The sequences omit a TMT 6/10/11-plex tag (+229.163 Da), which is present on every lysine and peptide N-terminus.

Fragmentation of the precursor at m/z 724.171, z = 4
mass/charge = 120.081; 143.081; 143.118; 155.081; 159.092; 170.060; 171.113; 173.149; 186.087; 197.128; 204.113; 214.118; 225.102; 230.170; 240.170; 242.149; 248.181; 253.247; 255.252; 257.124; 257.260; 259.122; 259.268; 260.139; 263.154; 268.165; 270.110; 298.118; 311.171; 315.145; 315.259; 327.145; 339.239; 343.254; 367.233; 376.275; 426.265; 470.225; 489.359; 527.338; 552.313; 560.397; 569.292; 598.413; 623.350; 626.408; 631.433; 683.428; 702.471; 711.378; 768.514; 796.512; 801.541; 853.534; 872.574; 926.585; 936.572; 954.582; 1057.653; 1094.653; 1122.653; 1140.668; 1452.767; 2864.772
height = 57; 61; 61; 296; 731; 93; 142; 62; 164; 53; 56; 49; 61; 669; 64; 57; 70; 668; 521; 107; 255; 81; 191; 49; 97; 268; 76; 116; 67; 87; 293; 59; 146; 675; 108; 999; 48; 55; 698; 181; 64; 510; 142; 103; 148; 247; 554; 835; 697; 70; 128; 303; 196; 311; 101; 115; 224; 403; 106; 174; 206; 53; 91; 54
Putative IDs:
1. IPSVGLGTWQSDPGLVGQAVAAAIK 99%
Formula: C126[13C]8H219N31[15N]2O37; Calculated monoisotopic mass: 2892.6479 Da; Share of listed intensity explained: 76%; Backbone bonds with an ion: 16 of 24; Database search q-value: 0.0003; Source protein: NADPH-dependent aldo-keto reductase (KIW84_043343, A0A9D4XF56); Protein positions: 16-40; Species: Pisum sativum; Measured neutral mass: 2892.655 Da; Order not fixed by the main ion series: P2-S3, Q10-V16, G17-Q18
Marked peaks:
376.275  y1
489.359  y2
560.397  y3
631.433  y4
702.471  y5
801.541  y6
872.574  y7
1057.653  y9
343.254  b1
527.338  b3
626.408  b4
683.428  b5
796.512  b6
853.534  b7
954.582  b8
1140.668  b9
936.572  b8-H2O
1122.653  b9-H2O
1452.767  b12-H2O
315.259  a1
598.413  a4
768.514  a6
926.585  a8
143.081  int AA
143.118  int GL-CO
155.081  int PG
171.113  int GL
186.087  int GQ
214.118  int AAA
242.149  int AVA
257.124  int GQA
268.165  int PGL
270.110  int DPG
315.145  int WQ
367.233  int PGLV
552.313  int PGLVGQ
159.092  immonium W
230.170  whole tag

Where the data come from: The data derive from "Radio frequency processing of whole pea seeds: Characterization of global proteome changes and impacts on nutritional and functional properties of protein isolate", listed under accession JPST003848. Material from Lathyrus oleraceus subsp. oleraceus was analysed. Experimental condition: material: seed protein isolate. Proteins were proteolysed with trypsin. Instrument used: Q Exactive.